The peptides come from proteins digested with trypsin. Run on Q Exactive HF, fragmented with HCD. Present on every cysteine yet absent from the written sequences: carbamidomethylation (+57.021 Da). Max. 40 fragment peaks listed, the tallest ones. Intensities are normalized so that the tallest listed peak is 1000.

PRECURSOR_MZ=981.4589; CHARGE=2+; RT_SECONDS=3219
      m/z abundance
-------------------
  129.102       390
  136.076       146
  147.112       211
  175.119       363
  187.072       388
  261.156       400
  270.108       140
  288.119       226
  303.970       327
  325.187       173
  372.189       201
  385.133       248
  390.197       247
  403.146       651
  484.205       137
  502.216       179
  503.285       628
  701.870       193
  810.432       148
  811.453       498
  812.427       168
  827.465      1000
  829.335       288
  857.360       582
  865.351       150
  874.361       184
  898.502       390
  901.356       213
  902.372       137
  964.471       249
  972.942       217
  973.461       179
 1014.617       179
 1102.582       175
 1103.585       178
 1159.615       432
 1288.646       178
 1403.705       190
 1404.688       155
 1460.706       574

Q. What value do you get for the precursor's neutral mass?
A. Evaluating 2 × (m/z − 1.00728) gives 1960.903 Da.

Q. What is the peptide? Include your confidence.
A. DATN(deam)VGDEGGFAPNILENK
Reliability: 0.99
Alternative assignments: n/a

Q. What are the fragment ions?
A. 147.112: y1; 261.156: y2; 390.197: y3; 503.285: y4; 827.465: y7; 898.502: y8; 1102.582: y10; 1159.615: y11; 1288.646: y12; 1460.706: y14; 187.072: b2; 288.119: b3; 403.146: b4; 502.216: b5; 129.102: y1-H2O; 372.189: y3-H2O; 810.432: y7-NH3; 270.108: b3-H2O; 385.133: b4-H2O; 484.205: b5-H2O; 972.942: precursor-NH3++; 325.187: internal PNI; 1103.585: y10 isotope

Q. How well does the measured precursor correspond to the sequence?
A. The mass error is +0.9 ppm, as the calculated m/z is 981.4580.

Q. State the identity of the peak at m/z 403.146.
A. That's b4 at m/z 403.146, in other words the first 4 residues (DATN), charge 1+.